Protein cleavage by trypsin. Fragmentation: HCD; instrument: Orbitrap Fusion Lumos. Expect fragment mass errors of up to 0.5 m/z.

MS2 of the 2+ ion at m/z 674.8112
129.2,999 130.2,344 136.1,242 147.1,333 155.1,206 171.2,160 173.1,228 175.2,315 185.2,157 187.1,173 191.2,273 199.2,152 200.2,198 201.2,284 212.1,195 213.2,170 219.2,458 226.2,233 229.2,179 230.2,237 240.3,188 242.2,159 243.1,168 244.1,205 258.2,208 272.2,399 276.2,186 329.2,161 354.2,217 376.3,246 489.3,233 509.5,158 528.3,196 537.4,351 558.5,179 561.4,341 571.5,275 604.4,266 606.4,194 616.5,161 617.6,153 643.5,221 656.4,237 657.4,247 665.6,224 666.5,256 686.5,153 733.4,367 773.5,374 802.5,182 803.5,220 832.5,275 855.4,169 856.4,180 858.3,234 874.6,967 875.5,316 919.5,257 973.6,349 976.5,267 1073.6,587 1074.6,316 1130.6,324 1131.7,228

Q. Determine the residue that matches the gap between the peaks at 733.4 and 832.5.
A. The gap is 99.1, which matches valine (V), residue mass 99.1.

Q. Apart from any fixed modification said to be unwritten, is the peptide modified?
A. Yes, list oxidation on M1.

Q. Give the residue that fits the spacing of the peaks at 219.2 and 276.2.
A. The gap equals 57.0 and corresponds to glycine (G), which has a residue mass of 57.0.

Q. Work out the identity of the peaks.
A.
y1+ 175.2
y3+ 376.3
y5+ 604.4
y6+ 733.4
y7+ 832.5
y8+ 919.5
y9+ 976.5
y10+ 1073.6
y10++ 537.4
y11+ 1130.6
b2+ 219.2
b3+ 276.2
b7+ 616.5
y2-NH3+ 272.2
b2-H2O+ 201.2
b3-H2O+ 258.2
a2+ 191.2
y10+ 13C 1074.6
y11+ 13C 1131.7

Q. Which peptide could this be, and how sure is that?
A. {"M[+15.9949]AGPGSVEDISNR": 0.99}